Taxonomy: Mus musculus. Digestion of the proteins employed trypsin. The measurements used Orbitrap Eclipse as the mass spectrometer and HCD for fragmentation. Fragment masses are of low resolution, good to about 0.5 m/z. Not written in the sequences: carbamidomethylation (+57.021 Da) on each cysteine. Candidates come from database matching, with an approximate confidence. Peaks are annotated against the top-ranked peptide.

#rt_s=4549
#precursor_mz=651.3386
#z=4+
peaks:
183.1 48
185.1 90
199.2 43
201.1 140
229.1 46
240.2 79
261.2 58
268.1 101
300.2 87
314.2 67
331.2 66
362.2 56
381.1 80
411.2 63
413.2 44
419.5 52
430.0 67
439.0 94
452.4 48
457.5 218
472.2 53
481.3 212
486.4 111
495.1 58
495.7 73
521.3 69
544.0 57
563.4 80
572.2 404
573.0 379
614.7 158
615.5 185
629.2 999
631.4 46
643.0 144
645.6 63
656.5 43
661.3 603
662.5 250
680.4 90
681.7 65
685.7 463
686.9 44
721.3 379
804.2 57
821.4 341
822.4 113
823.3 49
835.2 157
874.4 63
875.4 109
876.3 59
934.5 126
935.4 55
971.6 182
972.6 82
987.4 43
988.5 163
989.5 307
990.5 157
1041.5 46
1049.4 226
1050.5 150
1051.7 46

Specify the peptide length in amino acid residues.
Its length is 25 residues.

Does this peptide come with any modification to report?
No modification to report.

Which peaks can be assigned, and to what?
y(2) at 261.2; y(3) at 362.2; y(6) at 661.3; y(6)++ at 331.2; y(7) at 821.4; y(7)++ at 411.2; y(8) at 934.5; y(9) at 1049.4; b(4) at 381.1; b(6) at 631.4; b(9)++ at 439.0; b(10) at 989.5; b(11)++ at 544.0; b(12)++ at 572.2; b(13)++ at 629.2; b(14)++ at 685.7; b(14)+++ at 457.5; b(15)++ at 721.3; b(15)+++ at 481.3; b(17)++ at 835.2; b(20)+++ at 680.4; b(12)-H2O++ at 563.4; b(19)++ or b(10)-H2O at 971.6; y(6) M+1 at 662.5; y(7) M+1 at 822.4; y(8) M+1 at 935.4; b(10) M+1 at 990.5; y(9) M+1 at 1050.5

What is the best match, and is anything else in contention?
#1 SHVGLHSASIPGILALDLCPSDTNK 99%

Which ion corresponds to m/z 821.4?
m/z 821.4 is due to y(7), that is, the last 7 residues (CPSDTNK), charge 1+.